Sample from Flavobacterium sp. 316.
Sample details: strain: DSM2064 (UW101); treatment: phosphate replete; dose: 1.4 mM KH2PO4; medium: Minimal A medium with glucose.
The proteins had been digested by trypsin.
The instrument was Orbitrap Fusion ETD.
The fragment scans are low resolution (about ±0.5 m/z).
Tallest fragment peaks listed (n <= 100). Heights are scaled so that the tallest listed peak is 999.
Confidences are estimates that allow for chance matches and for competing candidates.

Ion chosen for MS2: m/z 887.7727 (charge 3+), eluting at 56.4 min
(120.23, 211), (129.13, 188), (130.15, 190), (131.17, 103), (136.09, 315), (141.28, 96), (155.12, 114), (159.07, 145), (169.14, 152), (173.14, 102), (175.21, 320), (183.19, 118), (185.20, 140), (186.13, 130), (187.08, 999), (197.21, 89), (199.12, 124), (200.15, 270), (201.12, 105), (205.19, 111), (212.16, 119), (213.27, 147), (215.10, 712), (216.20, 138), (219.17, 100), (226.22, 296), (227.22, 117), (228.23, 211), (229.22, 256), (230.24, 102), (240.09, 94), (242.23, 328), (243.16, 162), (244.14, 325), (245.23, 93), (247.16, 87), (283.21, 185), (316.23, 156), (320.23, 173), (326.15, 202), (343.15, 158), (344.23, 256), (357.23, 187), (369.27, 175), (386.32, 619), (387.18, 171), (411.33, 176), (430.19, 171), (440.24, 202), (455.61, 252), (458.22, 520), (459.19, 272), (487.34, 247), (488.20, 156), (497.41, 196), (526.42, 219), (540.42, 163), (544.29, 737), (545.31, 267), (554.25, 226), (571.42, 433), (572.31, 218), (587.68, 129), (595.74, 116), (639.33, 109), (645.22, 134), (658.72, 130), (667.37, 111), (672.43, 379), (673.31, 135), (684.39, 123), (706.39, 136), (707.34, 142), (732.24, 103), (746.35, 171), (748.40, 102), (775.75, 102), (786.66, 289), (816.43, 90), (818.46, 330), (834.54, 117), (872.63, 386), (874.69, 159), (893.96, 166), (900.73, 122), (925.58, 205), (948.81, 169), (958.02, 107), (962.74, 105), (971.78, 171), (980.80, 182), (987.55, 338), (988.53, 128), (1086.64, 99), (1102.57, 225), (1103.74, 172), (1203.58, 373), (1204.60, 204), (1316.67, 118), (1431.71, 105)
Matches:
* DVENILQTLGM[+15.9949]DLTDDSIKGTPNR (near certain)
Mods: oxidation on M11 | Calculated mass: 2660.2963 Da | Matched intensity: 48% | Bonds covered: 18 of 23 | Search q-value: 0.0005 | Stretches of unproven order: D1-V2, T8-L9, G10-M11, S17-I18, P22-N23
Peak labels: 187.08: a2 | 544.29: y5 | 215.10: b2 | 386.32: y3 | 458.22: b4 | 571.42: b5 | 872.63: y8 | 672.43: y6 | 1203.58: y11 | 987.55: y9 | 818.46: y15^2+ | 244.14: y4^2+ | 175.21: y1 | 545.31: y5 isotope | 344.23: b3 | 487.34: y4 | 1102.57: y10 | 572.31: b5 isotope | 925.58: y17^2+ | 1204.60: y11 isotope | 440.24: b4-H2O | 326.15: b3-H2O | 369.27: y3-NH3 | 1103.74: y10 isotope | 387.18: y3 isotope | 316.23: a3 | 673.31: y6 isotope | 988.53: y9 isotope | 684.39: b6 | 1316.67: y12 | 667.37: b6-NH3 | 1431.71: y13